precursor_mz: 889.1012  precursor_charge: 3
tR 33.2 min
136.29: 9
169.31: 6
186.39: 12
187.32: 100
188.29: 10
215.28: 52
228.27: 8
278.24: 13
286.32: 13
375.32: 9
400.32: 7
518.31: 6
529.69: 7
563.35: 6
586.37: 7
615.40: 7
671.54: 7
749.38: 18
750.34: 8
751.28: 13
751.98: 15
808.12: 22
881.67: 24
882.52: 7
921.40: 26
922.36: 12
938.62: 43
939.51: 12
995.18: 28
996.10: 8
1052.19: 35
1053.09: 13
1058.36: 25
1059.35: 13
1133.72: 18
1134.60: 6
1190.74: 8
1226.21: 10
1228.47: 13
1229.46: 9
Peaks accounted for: 749.38: y5; 375.32: y5++; 921.40: y7; 1058.36: y8; 529.69: y8++; 1228.47: y10; 671.54: y11++; 751.28: y12++; 808.12: y13++; 881.67: y14++; 938.62: y15++; 995.18: y16++; 1052.19: y17++; 1133.72: y18++; 1190.74: y19++; 1226.21: y20++; 215.28: b2; 286.32: b3; 400.32: b4; 563.35: b5; 187.32: a2; 136.29: immonium Y; 750.34: y5 isotope; 922.36: y7 isotope; 1059.35: y8 isotope; 1229.46: y10 isotope
Best match: TLANYNLNFIC(cam)LGLHGDYYFTR - confident, 99%
Elemental formula: C123H177N31O34S
Calculated monoisotopic mass: 2664.2795 Da
Mass error: +0.9 ppm
Intensity explained: 80%
Bonds covered: 14 of 21
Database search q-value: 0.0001
Protein match: Integrator complex subunit 14 (IntS14, Q9VPY0)
Protein's organism: Drosophila melanogaster
Observed mass: 2664.282 Da
Residues whose order the peaks leave open: T1-L2, G13-L14, G16-D17, Y18-R22

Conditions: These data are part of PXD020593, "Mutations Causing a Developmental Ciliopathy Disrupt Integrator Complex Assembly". The study covers Drosophila melanogaster and Homo sapiens. Conditions of this sample: strain: S2. The digestion used trypsin. Measurements were performed with Orbitrap Fusion as the instrument. Fragment masses are of low resolution, good to about 0.5 m/z.